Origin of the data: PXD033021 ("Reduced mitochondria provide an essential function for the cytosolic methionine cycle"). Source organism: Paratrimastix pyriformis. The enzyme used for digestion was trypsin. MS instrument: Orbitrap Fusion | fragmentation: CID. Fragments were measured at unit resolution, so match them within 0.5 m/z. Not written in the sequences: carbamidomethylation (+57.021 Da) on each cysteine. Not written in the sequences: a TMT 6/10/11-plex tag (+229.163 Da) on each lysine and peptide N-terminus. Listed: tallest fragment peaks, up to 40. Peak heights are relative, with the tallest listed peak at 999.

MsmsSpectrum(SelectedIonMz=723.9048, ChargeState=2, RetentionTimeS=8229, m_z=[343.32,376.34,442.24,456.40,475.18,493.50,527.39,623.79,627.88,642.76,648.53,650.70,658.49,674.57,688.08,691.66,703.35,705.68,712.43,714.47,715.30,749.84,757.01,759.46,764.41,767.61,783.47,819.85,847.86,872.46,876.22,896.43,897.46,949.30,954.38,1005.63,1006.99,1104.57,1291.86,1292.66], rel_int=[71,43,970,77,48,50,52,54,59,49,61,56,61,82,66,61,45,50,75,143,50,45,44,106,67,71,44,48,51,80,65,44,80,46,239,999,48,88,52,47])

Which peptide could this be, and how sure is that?
LLAMTMDPLGR
Chance of being right: 99%

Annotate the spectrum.
* 343.32 = b1
* 442.24 = y4
* 456.40 = b2
* 527.39 = b3
* 658.49 = b4
* 714.47 = precursor-H2O^2
* 759.46 = b5
* 872.46 = b6-H2O
* 1005.63 = b7
* 1104.57 = y10

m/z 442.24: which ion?
The annotation at m/z 442.24 is y4, which stands for the last 4 residues (PLGR), charge 1+.

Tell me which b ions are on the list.
b1, b2, b3, b4, b5 and b7.

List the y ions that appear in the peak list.
y4 and y10.